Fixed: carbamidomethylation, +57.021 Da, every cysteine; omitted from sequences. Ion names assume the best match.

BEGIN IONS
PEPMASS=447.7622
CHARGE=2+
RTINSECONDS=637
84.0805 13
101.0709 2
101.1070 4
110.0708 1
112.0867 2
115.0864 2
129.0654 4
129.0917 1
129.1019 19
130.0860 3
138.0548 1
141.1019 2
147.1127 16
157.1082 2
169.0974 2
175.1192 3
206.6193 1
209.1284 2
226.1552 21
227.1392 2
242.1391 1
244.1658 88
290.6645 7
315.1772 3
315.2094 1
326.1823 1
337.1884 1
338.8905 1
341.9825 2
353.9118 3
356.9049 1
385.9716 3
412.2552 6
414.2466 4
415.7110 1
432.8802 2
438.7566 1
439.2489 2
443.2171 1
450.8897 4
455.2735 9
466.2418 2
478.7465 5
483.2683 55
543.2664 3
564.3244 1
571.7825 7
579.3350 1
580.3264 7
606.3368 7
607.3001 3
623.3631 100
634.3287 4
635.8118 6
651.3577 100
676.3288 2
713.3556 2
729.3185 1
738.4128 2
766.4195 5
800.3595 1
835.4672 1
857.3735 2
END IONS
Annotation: {"623.3631": "a7", "651.3577": "b7", "244.1658": "y2", "483.2683": "b5", "226.1552": "y2-H2O", "129.1019": "y1-H2O", "147.1127": "y1", "84.0805": "immonium K-NH3", "455.2735": "a5", "290.6645": "b6++", "580.3264": "b6", "412.2552": "y4", "101.1070": "immonium K", "634.3287": "b7-NH3", "315.1772": "b3", "130.0860": "y1-NH3", "169.0974": "internal AP", "141.1019": "internal AP-CO", "439.2489": "p-NH3++", "466.2418": "b5-NH3", "738.4128": "y8", "112.0867": "immonium R-NH3", "227.1392": "y2-NH3", "206.6193": "b4++", "438.7566": "p-H2O++", "326.1823": "b7++", "242.1391": "b5++", "337.1884": "internal APAP"}
Proposed peptide: RSAPAPAPK
Chance of being right: 0.99
Next best: none
Chemical formula: C39H67N13O11 | Precursor mass error: +1.7 ppm | Share of listed intensity explained: 85% | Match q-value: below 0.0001 | Protein: Uncharacterized protein (TGME49_315610, A0A125YNL3) | Protein positions: 121-129 | Organism: Toxoplasma gondii | Observed mass: 893.510 Da | Residues the ladder does not order: S2-A3

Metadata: Organism(s): Toxoplasma gondii ME49. Experimental condition: strain: ME49; extract: in-gel tryptic digest. Proteins were proteolysed with trypsin. Acquisition was done on Orbitrap Eclipse.